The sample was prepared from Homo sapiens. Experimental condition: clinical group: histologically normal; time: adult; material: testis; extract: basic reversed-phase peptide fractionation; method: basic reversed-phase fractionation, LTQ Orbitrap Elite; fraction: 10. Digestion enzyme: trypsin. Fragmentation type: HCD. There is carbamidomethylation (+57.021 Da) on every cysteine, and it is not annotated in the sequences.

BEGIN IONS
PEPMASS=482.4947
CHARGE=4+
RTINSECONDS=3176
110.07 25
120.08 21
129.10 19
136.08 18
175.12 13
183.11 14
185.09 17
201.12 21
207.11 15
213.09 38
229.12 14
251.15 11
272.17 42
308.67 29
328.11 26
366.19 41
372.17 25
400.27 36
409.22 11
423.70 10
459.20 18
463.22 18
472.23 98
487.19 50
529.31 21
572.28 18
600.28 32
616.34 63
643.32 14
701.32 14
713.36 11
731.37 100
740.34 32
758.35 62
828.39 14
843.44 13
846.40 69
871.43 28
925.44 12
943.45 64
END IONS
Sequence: IDSFHITGLPDN[Deamidated]SEKPR
Estimated confidence: secure
Modified residues: deamidation on N12
Elemental formula: C84H131N23O29
Theoretical neutral mass: 1925.9483 Da
Precursor error: +0.7 ppm
Matched intensity: 81%
Measured neutral mass: 1925.950 Da
Order taken from the database: I1-D2, S3-F4, T7-G8
Identified fragments:
ion	m/z
imm(H)	110.07
imm(F)	120.08
y1	175.12
internal PD-CO	185.09
a2	201.12
internal PD	213.09
b2	229.12
internal HI	251.15
y2	272.17
y5 2+	308.67
internal PDN[Deamidated]	328.11
y6 2+	366.19
internal SFH	372.17
y3	400.27
internal HITG	409.22
y7 2+	423.70
b4	463.22
y8 2+	472.23
internal DSFH	487.19
y4	529.31
a5	572.28
b5	600.28
y5	616.34
b6	713.36
y6	731.37
a8	843.44
y7	846.40
b8	871.43
y8-H2O	925.44
y8	943.45